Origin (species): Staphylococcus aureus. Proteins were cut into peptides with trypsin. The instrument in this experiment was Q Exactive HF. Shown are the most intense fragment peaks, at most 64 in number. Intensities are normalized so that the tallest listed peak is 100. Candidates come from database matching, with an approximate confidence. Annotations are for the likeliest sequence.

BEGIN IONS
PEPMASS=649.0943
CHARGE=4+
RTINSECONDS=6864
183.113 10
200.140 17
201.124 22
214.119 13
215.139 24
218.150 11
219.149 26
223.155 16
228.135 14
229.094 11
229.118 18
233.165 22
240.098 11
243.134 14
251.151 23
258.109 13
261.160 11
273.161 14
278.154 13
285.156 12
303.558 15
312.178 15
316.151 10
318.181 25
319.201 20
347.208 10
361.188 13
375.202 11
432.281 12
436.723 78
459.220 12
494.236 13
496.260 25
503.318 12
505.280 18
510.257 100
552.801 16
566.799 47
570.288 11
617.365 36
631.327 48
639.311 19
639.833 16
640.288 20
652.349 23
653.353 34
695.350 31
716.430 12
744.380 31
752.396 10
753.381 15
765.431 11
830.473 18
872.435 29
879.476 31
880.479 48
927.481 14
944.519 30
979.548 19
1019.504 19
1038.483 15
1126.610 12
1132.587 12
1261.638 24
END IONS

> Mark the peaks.
200.14: y2-H2O; 201.12: y2-NH3; 214.12: internal NV; 215.14: internal LT; 218.15: y2; 223.16: a2; 228.14: internal IN; 229.09: internal NN; 233.17: internal FL-CO; 240.10: internal EQ-H2O; 243.13: internal LE; 251.15: b2; 258.11: internal EQ; 261.16: internal FL; 285.16: internal VNA; 316.15: b5++; 319.20: y3; 375.20: internal FIN; 432.28: y4; 436.72: b7++; 494.24: b4; 503.32: y5; 510.26: b8++; 566.80: b9++; 617.37: y6; 631.33: b10++; 695.35: b11++; 716.43: y7; 744.38: b6; 830.47: y8; 872.44: b7; 944.52: y9; 1019.50: b8; 1132.59: b9; 1261.64: b10

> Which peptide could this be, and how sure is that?
HLQDHIQFLEQFINNVNALTAK - 0.99
Looks chimeric with: GIFVNIFGGIMK [z=2] - 278.15: y2; 318.18: b3; 505.28: y5; 652.35: y6; 765.43: y7; 879.48: y8